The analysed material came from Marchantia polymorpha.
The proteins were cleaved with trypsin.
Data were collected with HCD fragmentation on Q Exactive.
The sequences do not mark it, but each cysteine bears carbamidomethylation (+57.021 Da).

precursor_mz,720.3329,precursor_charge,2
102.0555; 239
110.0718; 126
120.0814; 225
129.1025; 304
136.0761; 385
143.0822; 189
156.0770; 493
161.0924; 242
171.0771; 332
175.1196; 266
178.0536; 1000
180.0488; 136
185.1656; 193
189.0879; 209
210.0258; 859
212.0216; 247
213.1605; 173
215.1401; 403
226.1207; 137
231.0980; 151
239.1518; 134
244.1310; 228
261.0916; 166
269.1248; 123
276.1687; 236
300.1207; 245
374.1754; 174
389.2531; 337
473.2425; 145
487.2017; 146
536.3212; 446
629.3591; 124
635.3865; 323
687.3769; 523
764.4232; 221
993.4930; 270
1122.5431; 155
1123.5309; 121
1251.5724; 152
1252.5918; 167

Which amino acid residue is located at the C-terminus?
Arginine (R).

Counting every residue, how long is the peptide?
It has 12 residues.

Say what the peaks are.
- y1+ +R, 175.1196
- y2+ +T, 276.1687
- y3+ +L, 389.2531
- y4+ +F, 536.3212
- y5+ +V, 635.3865
- y6+ +E, 764.4232
- y8+ +DN, 993.4930
- y9+ +E, 1122.5431
- y10+ +E, 1251.5724
- b2+ +ST, 189.0879
- b2-H2O+, 171.0771
- b3-H2O+, 300.1207
- a2+, 161.0924
- immonium E, 102.0555
- immonium F, 120.0814

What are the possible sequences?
{"STEEDNEVFLTR": "good"}